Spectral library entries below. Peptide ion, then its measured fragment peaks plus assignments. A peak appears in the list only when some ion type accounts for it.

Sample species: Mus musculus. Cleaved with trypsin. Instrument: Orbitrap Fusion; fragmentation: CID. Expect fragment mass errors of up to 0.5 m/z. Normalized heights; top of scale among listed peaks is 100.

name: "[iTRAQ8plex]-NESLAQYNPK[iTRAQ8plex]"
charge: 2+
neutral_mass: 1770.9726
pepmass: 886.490
Mz: [419.24, 451.30, 530.31, 548.35, 549.37, 635.39, 662.39, 748.48, 819.55, 820.44, 825.45, 877.50, 947.51, 948.48, 953.55, 1024.55, 1110.58, 1111.60, 1224.64, 1225.62, 1353.78]
intensity: [13, 15, 8, 76, 15, 9, 8, 16, 19, 10, 23, 23, 25, 9, 12, 17, 24, 12, 100, 52, 7]
label: ["b(1)", "y(1)", "b(2)-H2O or y(2)-H2O", "y(2)", "y(2) isotope", "b(3)", "y(3)", "b(4)", "b(5)", "b(5) isotope", "y(4)", "p-H2O++", "b(6)", "b(6) isotope", "y(5)", "y(6)", "b(7)", "b(7) isotope", "y(8)", "y(8) isotope", "y(9)"]
Match confidence: very high

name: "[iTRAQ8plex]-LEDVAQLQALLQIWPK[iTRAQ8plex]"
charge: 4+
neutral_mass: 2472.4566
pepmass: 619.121
Mz: [451.34, 547.39, 548.44, 549.46, 601.37, 636.90, 693.46, 700.96, 734.50, 749.97, 757.58, 761.40, 813.99, 821.64, 870.55, 960.57, 961.62, 963.63]
intensity: [6, 8, 100, 25, 55, 21, 20, 12, 8, 16, 4, 4, 8, 5, 51, 8, 4, 9]
label: ["y(1)", "b(2)", "y(2)", "y(2) isotope", "b(8)++", "y(8)++ or b(9)++", "b(10)++", "y(9)++", "y(3)", "b(11)++", "y(10)++", "b(4)", "b(12)++", "y(11)++", "b(13)++", "b(6)", "b(6) isotope", "b(14)++"]
Match confidence: very high

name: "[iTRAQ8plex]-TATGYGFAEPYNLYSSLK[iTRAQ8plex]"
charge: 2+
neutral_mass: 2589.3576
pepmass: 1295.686
Mz: [451.36, 477.34, 578.45, 651.48, 738.52, 770.52, 798.52, 855.56, 901.62, 902.57, 974.63, 1002.57, 1003.59, 1014.67, 1073.62, 1074.65, 1128.66, 1184.65, 1202.69, 1203.63, 1371.79, 1388.86, 1389.83, 1462.86, 1463.81, 1500.80, 1517.84, 1518.91, 1576.81, 1577.81, 1588.94, 1589.95, 1689.94, 1690.91, 1792.99, 1793.96, 1852.85, 1853.95, 1939.99]
intensity: [12, 4, 6, 6, 12, 4, 17, 10, 15, 4, 6, 25, 9, 7, 28, 11, 9, 6, 100, 52, 5, 76, 47, 5, 5, 5, 15, 11, 8, 9, 14, 11, 17, 13, 15, 14, 11, 12, 4]
label: ["y(1)", "b(2)", "b(3)", "y(3)", "y(4)", "a(5)", "b(5)", "b(6)", "y(5)", "y(5) isotope", "a(7)", "b(7)", "b(7) isotope", "y(6)", "b(8)", "b(8) isotope", "y(7)", "b(9)-H2O", "b(9)", "b(9) isotope", "y(9)-NH3", "y(9)", "y(9) isotope", "b(11)", "b(11) isotope", "y(10)-NH3", "y(10)", "y(10) isotope", "b(12)", "b(12) isotope", "y(11)", "y(11) isotope", "b(13)", "b(13) isotope", "y(13)", "y(13) isotope", "b(14)", "b(14) isotope", "b(15)"]
Match confidence: very high